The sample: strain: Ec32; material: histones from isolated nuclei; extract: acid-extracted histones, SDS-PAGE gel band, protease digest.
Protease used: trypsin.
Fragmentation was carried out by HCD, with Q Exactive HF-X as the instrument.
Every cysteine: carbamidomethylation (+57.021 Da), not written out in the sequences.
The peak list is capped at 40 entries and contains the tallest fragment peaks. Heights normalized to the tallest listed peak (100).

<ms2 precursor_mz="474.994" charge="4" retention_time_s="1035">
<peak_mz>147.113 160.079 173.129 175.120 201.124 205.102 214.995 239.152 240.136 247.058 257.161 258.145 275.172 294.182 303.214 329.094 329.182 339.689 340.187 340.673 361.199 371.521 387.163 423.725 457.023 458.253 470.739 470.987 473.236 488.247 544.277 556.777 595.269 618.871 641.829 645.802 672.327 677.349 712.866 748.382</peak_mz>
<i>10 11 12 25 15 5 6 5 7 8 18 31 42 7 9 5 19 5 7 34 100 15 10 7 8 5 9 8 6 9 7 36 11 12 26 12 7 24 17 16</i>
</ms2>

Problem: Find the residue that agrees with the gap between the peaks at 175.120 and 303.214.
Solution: The residue matching the gap of 128.094 is lysine (K), residue mass 128.095.

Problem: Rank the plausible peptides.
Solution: KGSEAAAGIHEEREEKR
How sure: near certain
Lower-ranked matches: none close

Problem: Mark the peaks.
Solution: [(175.120, "y(1)"), (303.214, "y(2)"), (371.521, "y(8)^3"), (423.725, "y(6)^2"), (470.739, "p-NH3^4"), (470.987, "p-NH3^4 M+1"), (473.236, "b(5)"), (488.247, "y(7)^2"), (544.277, "b(6)"), (556.777, "y(8)^2"), (641.829, "y(10)^2"), (672.327, "b(8)"), (677.349, "y(11)^2"), (712.866, "y(12)^2"), (748.382, "y(13)^2")]

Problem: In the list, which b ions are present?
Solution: b5, b6 and b8.

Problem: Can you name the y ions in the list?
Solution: y1, y2, y6, y7, y8, y10, y11, y12 and y13.

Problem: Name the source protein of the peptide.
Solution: Small nuclear ribonucleoprotein-associated protein (SmB, D7G689), residues 55 to 71.

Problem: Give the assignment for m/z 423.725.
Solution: The peak at m/z 423.725 comes from y(6)^2, that is, the last 6 residues (EREEKR), charge 2+.